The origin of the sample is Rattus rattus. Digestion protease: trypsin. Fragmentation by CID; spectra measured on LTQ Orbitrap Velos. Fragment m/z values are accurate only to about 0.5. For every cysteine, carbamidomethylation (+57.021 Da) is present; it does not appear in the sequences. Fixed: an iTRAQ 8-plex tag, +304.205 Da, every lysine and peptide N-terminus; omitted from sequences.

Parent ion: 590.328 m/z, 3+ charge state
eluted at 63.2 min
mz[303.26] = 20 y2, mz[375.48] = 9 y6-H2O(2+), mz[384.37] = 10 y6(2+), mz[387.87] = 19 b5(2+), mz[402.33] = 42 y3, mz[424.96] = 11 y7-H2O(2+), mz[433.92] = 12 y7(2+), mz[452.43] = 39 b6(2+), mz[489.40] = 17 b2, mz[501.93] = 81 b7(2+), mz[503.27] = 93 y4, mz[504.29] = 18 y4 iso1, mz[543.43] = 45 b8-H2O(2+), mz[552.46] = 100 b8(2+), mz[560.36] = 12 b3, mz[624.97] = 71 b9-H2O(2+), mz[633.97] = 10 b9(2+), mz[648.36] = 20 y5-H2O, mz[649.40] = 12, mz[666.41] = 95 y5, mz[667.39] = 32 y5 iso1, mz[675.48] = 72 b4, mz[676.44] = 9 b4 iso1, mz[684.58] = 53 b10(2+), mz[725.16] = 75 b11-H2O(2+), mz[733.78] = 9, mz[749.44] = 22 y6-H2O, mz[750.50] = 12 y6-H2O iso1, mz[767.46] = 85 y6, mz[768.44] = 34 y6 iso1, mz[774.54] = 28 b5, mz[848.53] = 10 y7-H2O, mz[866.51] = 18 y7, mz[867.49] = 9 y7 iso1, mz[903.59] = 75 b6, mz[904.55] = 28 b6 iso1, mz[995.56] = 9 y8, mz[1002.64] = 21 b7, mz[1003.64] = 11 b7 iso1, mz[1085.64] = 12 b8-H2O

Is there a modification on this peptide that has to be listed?
No modifications to list.

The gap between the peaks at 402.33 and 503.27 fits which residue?
Gap: 100.94 | Match: threonine (T) | Residue mass: 101.05

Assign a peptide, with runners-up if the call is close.
ALADVEVTYTVQR, confident, 99%

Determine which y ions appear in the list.
y2, y3, y4, y5, y6, y7 and y8.

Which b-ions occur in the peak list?
b2, b3, b4, b5, b6, b7, b8, b9 and b10.

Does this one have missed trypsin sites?
Zero.

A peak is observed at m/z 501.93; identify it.
The ion observed at m/z 501.93 is b7(2+). It represents the first 7 residues (ALADVEV), charge 2+.